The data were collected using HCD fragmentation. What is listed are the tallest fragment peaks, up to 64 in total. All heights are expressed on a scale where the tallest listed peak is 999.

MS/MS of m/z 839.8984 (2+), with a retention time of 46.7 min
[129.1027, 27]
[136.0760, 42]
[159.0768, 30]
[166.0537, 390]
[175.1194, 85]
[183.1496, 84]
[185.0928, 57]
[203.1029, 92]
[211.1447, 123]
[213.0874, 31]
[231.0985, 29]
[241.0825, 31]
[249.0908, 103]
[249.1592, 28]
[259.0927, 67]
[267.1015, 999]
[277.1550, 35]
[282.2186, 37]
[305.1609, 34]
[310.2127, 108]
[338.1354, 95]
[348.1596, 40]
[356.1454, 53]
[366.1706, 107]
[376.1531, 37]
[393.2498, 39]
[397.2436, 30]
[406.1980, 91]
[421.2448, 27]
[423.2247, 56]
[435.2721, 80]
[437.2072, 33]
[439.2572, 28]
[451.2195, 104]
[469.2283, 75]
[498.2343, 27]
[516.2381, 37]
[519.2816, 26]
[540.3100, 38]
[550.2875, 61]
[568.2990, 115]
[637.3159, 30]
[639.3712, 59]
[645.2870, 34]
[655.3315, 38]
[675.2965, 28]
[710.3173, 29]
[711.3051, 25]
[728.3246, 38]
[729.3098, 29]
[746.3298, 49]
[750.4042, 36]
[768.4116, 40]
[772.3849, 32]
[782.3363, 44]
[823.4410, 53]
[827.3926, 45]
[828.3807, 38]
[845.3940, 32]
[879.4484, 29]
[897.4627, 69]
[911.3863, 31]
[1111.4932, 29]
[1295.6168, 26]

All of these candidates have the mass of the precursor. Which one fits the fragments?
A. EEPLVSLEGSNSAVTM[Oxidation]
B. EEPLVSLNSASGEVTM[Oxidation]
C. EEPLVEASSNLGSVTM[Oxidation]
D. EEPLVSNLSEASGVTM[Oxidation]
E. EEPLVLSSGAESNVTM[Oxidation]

A

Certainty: confident, 99%
Ions assigned:
y(2)	267.1015
y(1)	166.0537
internal PL	211.1447
b(5)	568.2990
internal PLV	310.2127
y(3)	366.1706
b(4)-H2O	451.2195
y(2)-H2O	249.0908
b(3)-H2O	338.1354
y(2)-CH4SO	203.1029
internal PL-CO	183.1496
b(4)	469.2283
b(8)	897.4627
b(2)	259.0927
b(5)-H2O	550.2875
internal PLVSLE	639.3712
b(3)	356.1454
y(8)	782.3363
b(7)	768.4116
y(3)-H2O	348.1596
b(6)	655.3315
b(7)-H2O	750.4042
y(4)	437.2072
y(9)	911.3863
b(2)-H2O	241.0825
b(6)-H2O	637.3159
internal PLVS	397.2436
internal SA	159.0768
a(2)	231.0985
b(8)-H2O	879.4484
y(11)	1111.4932
internal EPLV	439.2572
b(13)-H2O	1295.6168